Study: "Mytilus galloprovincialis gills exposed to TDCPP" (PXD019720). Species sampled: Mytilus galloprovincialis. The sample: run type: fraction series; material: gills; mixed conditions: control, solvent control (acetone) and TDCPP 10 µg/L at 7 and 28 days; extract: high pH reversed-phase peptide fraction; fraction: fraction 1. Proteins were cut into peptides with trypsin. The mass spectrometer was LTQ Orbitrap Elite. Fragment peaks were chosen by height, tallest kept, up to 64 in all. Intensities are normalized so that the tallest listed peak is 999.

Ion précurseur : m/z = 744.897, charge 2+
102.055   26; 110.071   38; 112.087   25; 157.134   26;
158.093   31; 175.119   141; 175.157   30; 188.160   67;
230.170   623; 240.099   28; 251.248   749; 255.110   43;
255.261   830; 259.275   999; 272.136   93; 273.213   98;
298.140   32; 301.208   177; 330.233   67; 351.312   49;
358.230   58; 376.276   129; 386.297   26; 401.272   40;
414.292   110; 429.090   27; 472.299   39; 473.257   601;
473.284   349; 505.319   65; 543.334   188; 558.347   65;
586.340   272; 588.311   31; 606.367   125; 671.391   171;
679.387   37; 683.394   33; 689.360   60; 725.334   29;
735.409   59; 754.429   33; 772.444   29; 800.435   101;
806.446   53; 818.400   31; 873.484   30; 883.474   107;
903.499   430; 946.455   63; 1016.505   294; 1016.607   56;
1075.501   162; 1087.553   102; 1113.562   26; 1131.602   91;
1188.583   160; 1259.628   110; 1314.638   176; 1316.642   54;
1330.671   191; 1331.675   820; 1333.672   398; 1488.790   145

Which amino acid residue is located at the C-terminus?
Arginine (R)

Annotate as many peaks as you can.
m/z 175.12: y1 +R
m/z 473.28: y4 +AIN
m/z 588.31: y5 +D
m/z 689.36: y6 +T
m/z 818.40: y7 +E
m/z 946.46: y8 +Q
m/z 1075.50: y9 +E
m/z 1188.58: y10 +I
m/z 301.21: b1 +(+229.16)-A
m/z 414.29: b2 +I
m/z 543.33: b3 +E
m/z 671.39: b4 +Q
m/z 800.44: b5 +E
m/z 1016.51: b7 +TD
m/z 1087.55: b8 +A
m/z 158.09: y1-NH3
m/z 272.14: y2-NH3
m/z 883.47: b6-H2O
m/z 273.21: a1
m/z 386.30: a2
m/z 772.44: a5
m/z 1488.79: p
m/z 102.06: imm E
m/z 112.09: imm R-NH3
m/z 230.17: intact tag

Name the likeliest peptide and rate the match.
#1 (+229.16)-AIEQETDAINR [0.99]
Probably mixed in: (+229.16)-QDLPAETEK(+229.16) (2+), giving y1 376.28, b2 473.26, y2 505.32, b3 586.34, y3 606.37, b4 683.39, y4 735.41, b5 754.43, y5 806.45, y6 903.50, b8 1113.56, y8 1131.60